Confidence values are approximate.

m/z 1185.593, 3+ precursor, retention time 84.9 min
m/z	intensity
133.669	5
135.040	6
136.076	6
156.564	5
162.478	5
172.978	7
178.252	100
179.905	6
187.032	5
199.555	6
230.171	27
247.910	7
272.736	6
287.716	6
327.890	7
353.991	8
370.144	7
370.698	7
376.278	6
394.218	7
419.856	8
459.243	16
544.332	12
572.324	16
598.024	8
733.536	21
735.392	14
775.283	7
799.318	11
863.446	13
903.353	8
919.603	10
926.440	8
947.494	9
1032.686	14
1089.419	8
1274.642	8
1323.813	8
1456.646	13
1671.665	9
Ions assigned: 230.171 whole tag | 733.536 y(2)+ | 572.324 b(3)+ | 459.243 b(2)+ | 735.392 b(4)+ | 1032.686 y(5)+ | 863.446 b(5)+ | 544.332 a(3)+ | 919.603 y(4)+ | 1323.813 y(7)+ | 376.278 y(1)+ | 136.076 Imm-Y
Candidate peptides:
1. [TMT6plex]-DNIYQM[Oxidation]C[Carbamidomethyl]FSDPNQGSASAQYIADK[TMT6plex]K[TMT6plex]: probable
Modified residues: a TMT 6/10/11-plex tag on the N-terminus, oxidation on M6, carbamidomethylation on C7, a TMT 6/10/11-plex tag on K24 and a TMT 6/10/11-plex tag on K25 | Intensity explained: 35% | Order not shown by the fragments: D1-N2, M6-A18, Q19-Y20, A22-D23

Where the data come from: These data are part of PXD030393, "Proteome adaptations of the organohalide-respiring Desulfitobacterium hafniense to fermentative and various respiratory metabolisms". Species sampled: Desulfitobacterium hafniense DCB-2. Sample conditions: strain: DCB-2; material: cells; extract: OFF-Gel peptide fraction; fraction: 01. Digestion protease: trypsin. Which instrument and fragmentation? Orbitrap Fusion Lumos and HCD.